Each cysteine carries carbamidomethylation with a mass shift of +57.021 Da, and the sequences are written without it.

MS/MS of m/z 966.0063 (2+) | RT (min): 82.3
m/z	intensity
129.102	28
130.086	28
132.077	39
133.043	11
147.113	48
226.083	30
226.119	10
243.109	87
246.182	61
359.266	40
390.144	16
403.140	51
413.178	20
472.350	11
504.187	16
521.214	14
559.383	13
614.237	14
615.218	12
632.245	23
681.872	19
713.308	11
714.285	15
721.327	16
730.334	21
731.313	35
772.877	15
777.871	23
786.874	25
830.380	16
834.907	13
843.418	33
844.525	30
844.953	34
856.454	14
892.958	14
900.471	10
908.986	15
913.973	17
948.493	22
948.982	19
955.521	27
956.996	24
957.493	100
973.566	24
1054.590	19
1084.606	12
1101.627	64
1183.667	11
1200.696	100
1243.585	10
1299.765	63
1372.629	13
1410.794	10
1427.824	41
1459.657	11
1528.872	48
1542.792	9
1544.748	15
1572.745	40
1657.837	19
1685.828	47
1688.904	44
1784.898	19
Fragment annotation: y1-H2O 129.102, y1-NH3 130.086, imm C(cam) 133.043, y1 147.113, b2-NH3 226.083, b2 243.109, y2 246.182, y3 359.266, QCT internal 390.144, b3 403.140, y4 472.350, b4 504.187, y5 559.383, b5-H2O 614.237, b5-NH3 615.218, b5 632.245, b6-H2O 713.308, b6-NH3 714.285, b12-H2O 2+ 721.327, b12 2+ 730.334, b6 731.313, b13-H2O 2+ 777.871, b13 2+ 786.874, b7 830.380, b14-NH3 2+ 834.907, b14 2+ 843.418, y7 844.525, y14 2+ 844.953, b15 2+ 892.958, y15-NH3 2+ 900.471, y15 2+ 908.986, precursor-H2O 2+ 956.996, precursor-NH3 2+ 957.493, y8 973.566, y9-NH3 1084.606, y9 1101.627, y10-NH3 1183.667, y10 1200.696, b10 1243.585, y11 1299.765, b11 1372.629, y12-NH3 1410.794, y12 1427.824, b12 1459.657, y13 1528.872, a13 1544.748, b13 1572.745, a14 1657.837, b14 1685.828, y14 1688.904, b15 1784.898
Proposed sequence: NQCTQVVQERESLLVK
ID confidence: 99%
Chemical formula: C80H139N25O28S; Calculated mass: 1929.9942 Da; Intensity explained: 86%; Backbone bonds with an ion: 15 of 15; Source protein: Desmoplakin (DSP, P15924); Location: 1803-1818; Species: Homo sapiens; Precursor neutral mass: 1929.998 Da; Residues whose order the peaks leave open: none

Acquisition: Origin (species): Homo sapiens. The sample: material: stimulated saliva; extract: LysC and trypsin digest; method: nano-LC C18 reversed phase, Q Exactive HF, top12 DDA HCD. Proteolysis: trypsin. Precursors were fragmented using HCD.